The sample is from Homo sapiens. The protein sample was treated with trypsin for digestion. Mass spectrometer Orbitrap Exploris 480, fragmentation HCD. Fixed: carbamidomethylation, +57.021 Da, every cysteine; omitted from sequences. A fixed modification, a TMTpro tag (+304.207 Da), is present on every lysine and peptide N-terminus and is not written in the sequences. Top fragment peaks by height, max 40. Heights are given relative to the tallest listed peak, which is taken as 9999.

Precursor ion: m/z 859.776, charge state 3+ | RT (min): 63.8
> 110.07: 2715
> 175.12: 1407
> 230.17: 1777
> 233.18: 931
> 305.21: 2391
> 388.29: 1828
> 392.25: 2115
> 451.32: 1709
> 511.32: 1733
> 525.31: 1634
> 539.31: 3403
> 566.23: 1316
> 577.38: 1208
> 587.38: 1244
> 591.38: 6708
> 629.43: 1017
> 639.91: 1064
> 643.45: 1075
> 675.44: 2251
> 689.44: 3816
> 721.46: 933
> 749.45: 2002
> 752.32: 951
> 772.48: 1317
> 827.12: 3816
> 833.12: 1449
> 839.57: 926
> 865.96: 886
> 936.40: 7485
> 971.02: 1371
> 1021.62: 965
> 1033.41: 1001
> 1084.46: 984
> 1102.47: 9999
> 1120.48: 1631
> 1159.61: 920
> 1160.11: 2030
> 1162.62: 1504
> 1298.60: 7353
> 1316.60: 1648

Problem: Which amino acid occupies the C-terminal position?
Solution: It is arginine (R).

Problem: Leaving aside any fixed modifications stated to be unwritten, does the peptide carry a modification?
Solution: Yep: phosphorylation on S9.

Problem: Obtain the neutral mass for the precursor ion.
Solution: 2576.306 Da. Working: subtract the proton mass 1.00728 from the m/z, then multiply by 3.

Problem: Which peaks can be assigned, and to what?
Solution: 175.12 -> y1; 566.23 -> y5; 752.32 -> y6; 936.40 -> y8; 392.25 -> b1; 539.31 -> b2; 749.45 -> b4; 591.38 -> b5²⁺; 639.91 -> b6²⁺; 689.44 -> b7²⁺; 1102.47 -> y10-H3PO4; 1298.60 -> y12-H3PO4; 865.96 -> y13-H3PO4²⁺; 971.02 -> y15-H3PO4²⁺; 772.48 -> b9-H3PO4²⁺; 511.32 -> a2; 721.46 -> a4; 827.12 -> prec-H3PO4³⁺; 629.43 -> internal KPV; 643.45 -> internal PIK; 839.57 -> internal PIKPV; 305.21 -> whole tag

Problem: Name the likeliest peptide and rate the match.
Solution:
1) SFPIKPVPS[+79.9663]PSWSGSCR	almost certain

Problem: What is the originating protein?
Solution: Sentrin-specific protease 1 (SENP1, Q9P0U3), residues 149 to 165.